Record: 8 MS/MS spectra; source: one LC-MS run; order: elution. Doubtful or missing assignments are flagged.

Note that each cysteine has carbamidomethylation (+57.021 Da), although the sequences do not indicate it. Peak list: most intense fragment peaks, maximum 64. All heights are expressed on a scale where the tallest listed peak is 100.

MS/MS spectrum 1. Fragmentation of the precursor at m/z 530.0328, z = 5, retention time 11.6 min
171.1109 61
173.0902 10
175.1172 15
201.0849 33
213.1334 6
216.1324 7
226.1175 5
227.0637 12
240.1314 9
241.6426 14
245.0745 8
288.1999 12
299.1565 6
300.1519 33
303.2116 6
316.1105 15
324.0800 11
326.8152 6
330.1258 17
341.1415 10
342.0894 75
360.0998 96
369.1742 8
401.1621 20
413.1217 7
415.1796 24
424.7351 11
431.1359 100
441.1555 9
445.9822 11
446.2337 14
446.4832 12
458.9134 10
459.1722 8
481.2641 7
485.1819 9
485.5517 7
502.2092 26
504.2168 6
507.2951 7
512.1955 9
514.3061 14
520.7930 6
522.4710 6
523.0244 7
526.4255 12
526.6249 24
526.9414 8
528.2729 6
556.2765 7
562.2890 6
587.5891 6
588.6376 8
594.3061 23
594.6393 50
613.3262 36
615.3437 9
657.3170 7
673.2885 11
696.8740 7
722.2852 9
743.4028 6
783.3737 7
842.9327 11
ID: ERELEECQRN[Deamidated]HEGHEDDGHIR
Estimated confidence: 70%
Could also be: ERELEECQ[Deamidated]RNHEGHEDDGHIR (10%)
The fragments leave the site open.
Fragment assignments under the best match:
171.1109 61 unknown
173.0902 10 unknown
175.1172 15 y1
201.0849 33 unknown
213.1334 6 y3²⁺
216.1324 7 unknown
226.1175 5 unknown
227.0637 12 unknown
240.1314 9 unknown
241.6426 14 y4²⁺
245.0745 8 unknown
288.1999 12 y2
299.1565 6 y5²⁺
300.1519 33 unknown
303.2116 6 unknown
316.1105 15 unknown
324.0800 11 unknown
326.8152 6 y8³⁺
330.1258 17 unknown
341.1415 10 unknown
342.0894 75 unknown
360.0998 96 unknown
369.1742 8 unknown
401.1621 20 unknown
413.1217 7 unknown
415.1796 24 unknown
424.7351 11 unknown
431.1359 100 unknown
441.1555 9 unknown
445.9822 11 unknown
446.2337 14 unknown
446.4832 12 unknown
458.9134 10 unknown
459.1722 8 unknown
481.2641 7 unknown
485.1819 9 unknown
485.5517 7 unknown
502.2092 26 unknown
504.2168 6 y20⁵⁺
507.2951 7 unknown
512.1955 9 unknown
514.3061 14 unknown
520.7930 6 unknown
522.4710 6 unknown
523.0244 7 unknown
526.4255 12 p-H2O⁵⁺
526.6249 24 p-NH3⁵⁺
526.9414 8 unknown
528.2729 6 b4
556.2765 7 unknown
562.2890 6 unknown
587.5891 6 unknown
588.6376 8 unknown
594.3061 23 unknown
594.6393 50 unknown
613.3262 36 unknown
615.3437 9 unknown
657.3170 7 b5
673.2885 11 b10²⁺
696.8740 7 unknown
722.2852 9 b17³⁺
743.4028 6 unknown
783.3737 7 unknown
842.9327 11 unknown

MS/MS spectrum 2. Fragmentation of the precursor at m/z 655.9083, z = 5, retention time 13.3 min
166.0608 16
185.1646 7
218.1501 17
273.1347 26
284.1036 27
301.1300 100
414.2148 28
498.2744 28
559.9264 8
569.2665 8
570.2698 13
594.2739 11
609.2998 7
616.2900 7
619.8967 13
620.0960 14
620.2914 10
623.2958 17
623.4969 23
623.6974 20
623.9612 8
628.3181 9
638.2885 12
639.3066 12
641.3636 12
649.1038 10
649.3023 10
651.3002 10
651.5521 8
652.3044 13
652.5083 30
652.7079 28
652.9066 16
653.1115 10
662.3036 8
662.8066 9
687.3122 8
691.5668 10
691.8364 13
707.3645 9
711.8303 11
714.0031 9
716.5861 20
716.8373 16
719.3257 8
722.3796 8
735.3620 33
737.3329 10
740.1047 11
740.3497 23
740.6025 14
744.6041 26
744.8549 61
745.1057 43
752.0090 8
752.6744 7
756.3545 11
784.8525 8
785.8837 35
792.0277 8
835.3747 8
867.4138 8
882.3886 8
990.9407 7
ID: YHLVDKEHDSAEGSHTSGQSN[Deamidated]GRDHQALAK
Estimated confidence: 85%
Fragment assignments:
166.0608 16 unknown
185.1646 7 unknown
218.1501 17 y2
273.1347 26 a2
284.1036 27 unknown
301.1300 100 b2
414.2148 28 b3
498.2744 28 y9²⁺
559.9264 8 unknown
569.2665 8 b9²⁺
570.2698 13 unknown
594.2739 11 unknown
609.2998 7 unknown
616.2900 7 unknown
619.8967 13 unknown
620.0960 14 unknown
620.2914 10 unknown
623.2958 17 y29⁵⁺
623.4969 23 y29⁵⁺ iso1
623.6974 20 y29⁵⁺ iso2
623.9612 8 unknown
628.3181 9 unknown
638.2885 12 unknown
639.3066 12 b11-H2O²⁺
641.3636 12 unknown
649.1038 10 unknown
649.3023 10 unknown
651.3002 10 unknown
651.5521 8 unknown
652.3044 13 p-H2O⁵⁺
652.5083 30 p-NH3⁵⁺
652.7079 28 p-NH3⁵⁺ iso1
652.9066 16 p-NH3⁵⁺ iso2
653.1115 10 p-NH3⁵⁺ iso3
662.3036 8 unknown
662.8066 9 unknown
687.3122 8 unknown
691.5668 10 unknown
691.8364 13 y13²⁺
707.3645 9 unknown
711.8303 11 unknown
714.0031 9 unknown
716.5861 20 unknown
716.8373 16 unknown
719.3257 8 unknown
722.3796 8 unknown
735.3620 33 y14²⁺
737.3329 10 unknown
740.1047 11 unknown
740.3497 23 unknown
740.6025 14 unknown
744.6041 26 unknown
744.8549 61 unknown
745.1057 43 unknown
752.0090 8 y22³⁺
752.6744 7 unknown
756.3545 11 unknown
784.8525 8 b14²⁺
785.8837 35 y15²⁺
792.0277 8 unknown
835.3747 8 unknown
867.4138 8 unknown
882.3886 8 unknown
990.9407 7 unknown

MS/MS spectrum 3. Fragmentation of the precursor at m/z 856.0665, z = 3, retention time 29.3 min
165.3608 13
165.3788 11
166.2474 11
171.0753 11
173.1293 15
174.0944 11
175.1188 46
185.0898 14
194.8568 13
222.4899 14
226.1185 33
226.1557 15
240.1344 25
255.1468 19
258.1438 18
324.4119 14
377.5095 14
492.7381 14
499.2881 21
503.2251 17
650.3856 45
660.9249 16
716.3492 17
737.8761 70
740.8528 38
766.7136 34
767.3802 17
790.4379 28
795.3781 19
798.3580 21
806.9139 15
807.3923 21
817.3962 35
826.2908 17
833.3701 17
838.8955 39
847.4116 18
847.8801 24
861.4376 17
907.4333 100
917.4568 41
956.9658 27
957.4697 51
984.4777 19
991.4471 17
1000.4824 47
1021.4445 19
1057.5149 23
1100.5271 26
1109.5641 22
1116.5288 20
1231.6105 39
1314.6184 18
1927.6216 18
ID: ST[Phospho]PSLSVHSDSRPPSSTYQQAPR via the M+1 peak
Estimated confidence: 55%
Could also be: S[Phospho]TPSLSVHSDSRPPSSTYQQAPR via the M+1 peak (30%)
The fragments leave the site open.
Fragment assignments under the best match:
165.3608 13 unknown
165.3788 11 unknown
166.2474 11 unknown
171.0753 11 b2-H3PO4
173.1293 15 unknown
174.0944 11 unknown
175.1188 46 y1
185.0898 14 unknown
194.8568 13 unknown
222.4899 14 unknown
226.1185 33 unknown
226.1557 15 unknown
240.1344 25 unknown
255.1468 19 y2-NH3
258.1438 18 unknown
324.4119 14 unknown
377.5095 14 unknown
492.7381 14 unknown
499.2881 21 unknown
503.2251 17 unknown
650.3856 45 unknown
660.9249 16 unknown
716.3492 17 unknown
737.8761 70 y13²⁺
740.8528 38 unknown
766.7136 34 unknown
767.3802 17 unknown
790.4379 28 unknown
795.3781 19 y14²⁺
798.3580 21 unknown
806.9139 15 unknown
807.3923 21 unknown
817.3962 35 unknown
826.2908 17 unknown
833.3701 17 unknown
838.8955 39 y15²⁺
847.4116 18 unknown
847.8801 24 unknown
861.4376 17 unknown
907.4333 100 y16²⁺
917.4568 41 unknown
956.9658 27 y17²⁺
957.4697 51 y17²⁺ iso1
984.4777 19 unknown
991.4471 17 unknown
1000.4824 47 y18²⁺
1021.4445 19 unknown
1057.5149 23 unknown
1100.5271 26 y20²⁺
1109.5641 22 unknown
1116.5288 20 y10-H2O
1231.6105 39 y11
1314.6184 18 unknown
1927.6216 18 unknown

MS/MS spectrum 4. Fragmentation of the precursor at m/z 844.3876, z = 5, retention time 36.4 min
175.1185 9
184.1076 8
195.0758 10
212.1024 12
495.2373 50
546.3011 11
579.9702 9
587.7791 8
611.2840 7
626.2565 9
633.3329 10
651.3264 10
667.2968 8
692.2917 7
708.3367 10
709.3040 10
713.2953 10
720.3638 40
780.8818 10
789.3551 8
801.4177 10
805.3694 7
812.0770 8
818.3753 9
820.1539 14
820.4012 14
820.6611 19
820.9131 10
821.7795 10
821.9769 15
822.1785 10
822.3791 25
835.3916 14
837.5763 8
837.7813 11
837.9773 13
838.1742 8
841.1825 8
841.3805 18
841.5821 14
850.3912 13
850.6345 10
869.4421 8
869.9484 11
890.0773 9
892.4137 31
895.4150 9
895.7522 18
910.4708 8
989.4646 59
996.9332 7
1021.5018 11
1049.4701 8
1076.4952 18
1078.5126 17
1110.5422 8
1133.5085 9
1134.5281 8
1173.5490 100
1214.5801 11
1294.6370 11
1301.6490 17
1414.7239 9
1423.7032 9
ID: NPGSTN[Deamidated]HIPFHEDSPCGSQNSSEHSVIKPSPGDSSGNLSR
Estimated confidence: 45%
Could also be: NPGSTNHIPFHEDSPCGSQNSSEHSVIKPSPGDSSGNLSR via the M+1 peak (15%); NPGSTNHIPFHEDSPCGSQN[Deamidated]SSEHSVIKPSPGDSSGNLSR (15%)
Fragment assignments under the best match:
175.1185 9 y1
184.1076 8 a2
195.0758 10 b2-NH3
212.1024 12 b2
495.2373 50 y10²⁺
546.3011 11 y5
579.9702 9 y17³⁺
587.7791 8 unknown
611.2840 7 unknown
626.2565 9 internal PFHED
633.3329 10 y6
651.3264 10 y13²⁺
667.2968 8 unknown
692.2917 7 unknown
708.3367 10 unknown
709.3040 10 unknown
713.2953 10 unknown
720.3638 40 y7
780.8818 10 unknown
789.3551 8 unknown
801.4177 10 unknown
805.3694 7 unknown
812.0770 8 unknown
818.3753 9 y8-NH3
820.1539 14 unknown
820.4012 14 unknown
820.6611 19 unknown
820.9131 10 unknown
821.7795 10 unknown
821.9769 15 unknown
822.1785 10 unknown
822.3791 25 b8
835.3916 14 y8
837.5763 8 unknown
837.7813 11 unknown
837.9773 13 unknown
838.1742 8 unknown
841.1825 8 unknown
841.3805 18 unknown
841.5821 14 unknown
850.3912 13 unknown
850.6345 10 unknown
869.4421 8 y17²⁺
869.9484 11 y17²⁺ iso1
890.0773 9 unknown
892.4137 31 y9
895.4150 9 y26³⁺
895.7522 18 y26³⁺ iso1
910.4708 8 unknown
989.4646 59 y10
996.9332 7 unknown
1021.5018 11 unknown
1049.4701 8 b10-NH3
1076.4952 18 y11
1078.5126 17 unknown
1110.5422 8 unknown
1133.5085 9 unknown
1134.5281 8 unknown
1173.5490 100 y12
1214.5801 11 unknown
1294.6370 11 unknown
1301.6490 17 y13
1414.7239 9 y14
1423.7032 9 unknown

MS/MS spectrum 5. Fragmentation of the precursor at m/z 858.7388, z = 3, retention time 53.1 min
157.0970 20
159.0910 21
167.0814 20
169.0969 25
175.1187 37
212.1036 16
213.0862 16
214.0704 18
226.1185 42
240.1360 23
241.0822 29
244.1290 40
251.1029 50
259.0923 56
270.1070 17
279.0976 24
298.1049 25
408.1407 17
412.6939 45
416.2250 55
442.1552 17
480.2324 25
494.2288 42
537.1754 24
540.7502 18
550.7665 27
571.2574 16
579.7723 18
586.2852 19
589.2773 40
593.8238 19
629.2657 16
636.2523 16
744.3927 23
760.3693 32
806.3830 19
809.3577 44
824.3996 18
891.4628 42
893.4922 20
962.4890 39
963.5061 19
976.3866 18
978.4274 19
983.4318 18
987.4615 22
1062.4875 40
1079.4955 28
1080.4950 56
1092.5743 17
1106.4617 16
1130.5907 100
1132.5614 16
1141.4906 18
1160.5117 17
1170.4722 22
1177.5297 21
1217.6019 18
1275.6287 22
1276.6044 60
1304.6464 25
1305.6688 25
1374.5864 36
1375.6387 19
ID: ASPQHS[Phospho]PHYLASSPAAFNTLPSGR via the M+1 peak
Estimated confidence: 55%
Could also be: AS[Phospho]PQHSPHYLASSPAAFNTLPSGR via the M+1 peak (30%)
The fragments leave the site open.
Fragment assignments under the best match:
157.0970 20 unknown
159.0910 21 unknown
167.0814 20 unknown
169.0969 25 unknown
175.1187 37 y1
212.1036 16 unknown
213.0862 16 unknown
214.0704 18 unknown
226.1185 42 unknown
240.1360 23 unknown
241.0822 29 unknown
244.1290 40 unknown
251.1029 50 unknown
259.0923 56 unknown
270.1070 17 unknown
279.0976 24 unknown
298.1049 25 unknown
408.1407 17 unknown
412.6939 45 b8-H3PO4²⁺
416.2250 55 y4
442.1552 17 unknown
480.2324 25 unknown
494.2288 42 b9-H3PO4²⁺
537.1754 24 unknown
540.7502 18 unknown
550.7665 27 b10-H3PO4²⁺
571.2574 16 unknown
579.7723 18 unknown
586.2852 19 b11-H3PO4²⁺
589.2773 40 unknown
593.8238 19 unknown
629.2657 16 unknown
636.2523 16 unknown
744.3927 23 y7
760.3693 32 unknown
806.3830 19 unknown
809.3577 44 unknown
824.3996 18 unknown
891.4628 42 y8
893.4922 20 unknown
962.4890 39 y9
963.5061 19 unknown
976.3866 18 unknown
978.4274 19 unknown
983.4318 18 unknown
987.4615 22 b9-H3PO4
1062.4875 40 unknown
1079.4955 28 b20²⁺
1080.4950 56 unknown
1092.5743 17 unknown
1106.4617 16 unknown
1130.5907 100 y11
1132.5614 16 unknown
1141.4906 18 unknown
1160.5117 17 unknown
1170.4722 22 unknown
1177.5297 21 unknown
1217.6019 18 y12
1275.6287 22 unknown
1276.6044 60 unknown
1304.6464 25 y13
1305.6688 25 unknown
1374.5864 36 unknown
1375.6387 19 unknown

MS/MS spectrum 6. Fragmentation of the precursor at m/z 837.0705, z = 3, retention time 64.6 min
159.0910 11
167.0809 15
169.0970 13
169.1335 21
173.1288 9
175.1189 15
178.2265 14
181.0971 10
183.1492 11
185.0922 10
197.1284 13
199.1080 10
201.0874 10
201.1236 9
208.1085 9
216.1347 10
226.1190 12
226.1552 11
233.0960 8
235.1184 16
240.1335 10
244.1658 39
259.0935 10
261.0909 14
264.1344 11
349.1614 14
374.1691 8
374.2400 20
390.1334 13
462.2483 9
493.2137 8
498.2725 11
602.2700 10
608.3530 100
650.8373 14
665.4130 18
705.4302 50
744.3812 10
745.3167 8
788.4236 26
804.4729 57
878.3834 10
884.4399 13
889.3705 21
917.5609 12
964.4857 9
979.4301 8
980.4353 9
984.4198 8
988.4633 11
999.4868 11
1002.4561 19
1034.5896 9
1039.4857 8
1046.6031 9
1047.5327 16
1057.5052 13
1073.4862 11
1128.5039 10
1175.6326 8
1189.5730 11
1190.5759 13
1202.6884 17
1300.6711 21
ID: DGNKSQDSGIAEMEELPVPHNIK via the M+1 peak
Estimated confidence: 99%
Fragment assignments:
159.0910 11 unknown
167.0809 15 unknown
169.0970 13 unknown
169.1335 21 unknown
173.1288 9 unknown
175.1189 15 unknown
178.2265 14 unknown
181.0971 10 unknown
183.1492 11 unknown
185.0922 10 unknown
197.1284 13 unknown
199.1080 10 unknown
201.0874 10 unknown
201.1236 9 unknown
208.1085 9 unknown
216.1347 10 unknown
226.1190 12 unknown
226.1552 11 unknown
233.0960 8 unknown
235.1184 16 unknown
240.1335 10 unknown
244.1658 39 unknown
259.0935 10 unknown
261.0909 14 unknown
264.1344 11 unknown
349.1614 14 internal PHN
374.1691 8 unknown
374.2400 20 y3
390.1334 13 internal EME
462.2483 9 internal PHNI
493.2137 8 b10-NH3²⁺
498.2725 11 unknown
602.2700 10 unknown
608.3530 100 y5
650.8373 14 unknown
665.4130 18 unknown
705.4302 50 unknown
744.3812 10 unknown
745.3167 8 b7
788.4236 26 unknown
804.4729 57 y7
878.3834 10 unknown
884.4399 13 unknown
889.3705 21 b9
917.5609 12 y8
964.4857 9 unknown
979.4301 8 unknown
980.4353 9 unknown
984.4198 8 unknown
988.4633 11 unknown
999.4868 11 unknown
1002.4561 19 b10
1034.5896 9 unknown
1039.4857 8 unknown
1046.6031 9 y9
1047.5327 16 y19²⁺
1057.5052 13 unknown
1073.4862 11 b11
1128.5039 10 unknown
1175.6326 8 y10
1189.5730 11 unknown
1190.5759 13 unknown
1202.6884 17 unknown
1300.6711 21 unknown

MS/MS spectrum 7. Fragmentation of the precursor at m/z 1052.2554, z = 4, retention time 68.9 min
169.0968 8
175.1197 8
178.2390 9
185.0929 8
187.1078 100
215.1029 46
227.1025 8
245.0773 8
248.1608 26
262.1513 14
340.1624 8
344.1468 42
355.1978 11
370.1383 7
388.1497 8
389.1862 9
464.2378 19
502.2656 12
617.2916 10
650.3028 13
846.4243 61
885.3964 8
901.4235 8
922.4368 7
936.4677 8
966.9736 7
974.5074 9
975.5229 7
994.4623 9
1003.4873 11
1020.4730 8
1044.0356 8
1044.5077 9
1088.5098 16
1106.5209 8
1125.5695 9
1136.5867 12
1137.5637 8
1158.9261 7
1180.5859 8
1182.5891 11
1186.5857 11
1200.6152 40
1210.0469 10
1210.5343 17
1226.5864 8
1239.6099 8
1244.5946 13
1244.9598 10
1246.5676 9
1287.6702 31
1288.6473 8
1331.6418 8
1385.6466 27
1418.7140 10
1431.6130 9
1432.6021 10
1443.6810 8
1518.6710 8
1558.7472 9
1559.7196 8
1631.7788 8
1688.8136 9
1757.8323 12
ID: DVEMGNSVIEENEMKKPYQLIAQDNEPEKPVADSETK via the M+1 peak
Estimated confidence: 75%
Could also be: DVEMGN[Deamidated]SVIEENEMKKPYQLIAQDNEPEKPVADSETK (5%); DVEMGNSVIEEN[Deamidated]EMKKPYQLIAQDNEPEKPVADSETK (5%)
A deamidated peptide is hard to tell from a heavier isotope of the unmodified one.
Fragment assignments under the best match:
169.0968 8 unknown
175.1197 8 unknown
178.2390 9 unknown
185.0929 8 unknown
187.1078 100 a2
215.1029 46 b2
227.1025 8 internal EP
245.0773 8 unknown
248.1608 26 y2
262.1513 14 unknown
340.1624 8 unknown
344.1468 42 b3
355.1978 11 internal PEK
370.1383 7 unknown
388.1497 8 unknown
389.1862 9 internal EMK
464.2378 19 y4
502.2656 12 internal PYQL
617.2916 10 unknown
650.3028 13 y6
846.4243 61 y8
885.3964 8 unknown
901.4235 8 unknown
922.4368 7 unknown
936.4677 8 unknown
966.9736 7 unknown
974.5074 9 y9
975.5229 7 unknown
994.4623 9 unknown
1003.4873 11 unknown
1020.4730 8 unknown
1044.0356 8 unknown
1044.5077 9 y27³⁺
1088.5098 16 unknown
1106.5209 8 unknown
1125.5695 9 unknown
1136.5867 12 unknown
1137.5637 8 unknown
1158.9261 7 unknown
1180.5859 8 unknown
1182.5891 11 y11-H2O
1186.5857 11 y21²⁺
1200.6152 40 y11
1210.0469 10 unknown
1210.5343 17 unknown
1226.5864 8 unknown
1239.6099 8 unknown
1244.5946 13 unknown
1244.9598 10 unknown
1246.5676 9 unknown
1287.6702 31 unknown
1288.6473 8 unknown
1331.6418 8 unknown
1385.6466 27 unknown
1418.7140 10 unknown
1431.6130 9 unknown
1432.6021 10 unknown
1443.6810 8 y13
1518.6710 8 unknown
1558.7472 9 y14
1559.7196 8 unknown
1631.7788 8 unknown
1688.8136 9 unknown
1757.8323 12 y16

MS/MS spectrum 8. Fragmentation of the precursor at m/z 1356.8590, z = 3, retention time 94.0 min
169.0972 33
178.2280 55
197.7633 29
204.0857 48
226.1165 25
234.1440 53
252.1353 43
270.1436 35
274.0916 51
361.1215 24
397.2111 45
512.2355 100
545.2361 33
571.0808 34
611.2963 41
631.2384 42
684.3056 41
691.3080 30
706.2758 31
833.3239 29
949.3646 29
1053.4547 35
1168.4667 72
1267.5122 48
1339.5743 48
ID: QLGDFFGMSNSYAECYPATMDDMAVDS[Phospho]DEEVDYSK via the M+1 peak
Estimated confidence: 60%
Fragment assignments:
169.0972 33 internal PA
178.2280 55 unknown
197.7633 29 unknown
204.0857 48 unknown
226.1165 25 unknown
234.1440 53 y2
252.1353 43 internal PAT-H2O
270.1436 35 internal PAT
274.0916 51 unknown
361.1215 24 unknown
397.2111 45 y3
512.2355 100 y4
545.2361 33 unknown
571.0808 34 unknown
611.2963 41 y5
631.2384 42 internal PATMDD
684.3056 41 unknown
691.3080 30 b6-NH3
706.2758 31 unknown
833.3239 29 unknown
949.3646 29 unknown
1053.4547 35 y9-H3PO4
1168.4667 72 y10-H3PO4
1267.5122 48 y11-H3PO4
1339.5743 48 unknown

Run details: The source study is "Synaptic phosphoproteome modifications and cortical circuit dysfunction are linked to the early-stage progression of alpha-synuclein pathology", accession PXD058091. In terms of species, the sample is from Mus musculus. Mice were injected in the cortex or striatum with mouse alpha-synuclein preformed fibrils (PFFs) or monomeric alpha-synuclein as control to model early synucleinopathy. Phosphoproteomics of sensorimotor cortex homogenates 3 months post-injection compares PFF- versus monomer-injected animals for each injection site. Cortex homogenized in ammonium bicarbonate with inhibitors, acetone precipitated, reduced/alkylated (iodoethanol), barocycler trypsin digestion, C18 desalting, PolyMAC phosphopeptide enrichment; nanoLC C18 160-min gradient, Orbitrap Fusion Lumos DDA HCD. Recorded for this sample: strain: C57; material: sensorimotor cortex homogenate; treatment: alpha-synuclein preformed fibrils; time: 3 months post-injection; extract: phosphopeptide enrichment (PolyMAC). Proteolytic enzyme: trypsin. The measurements used Orbitrap Fusion Lumos as the mass spectrometer and HCD for fragmentation.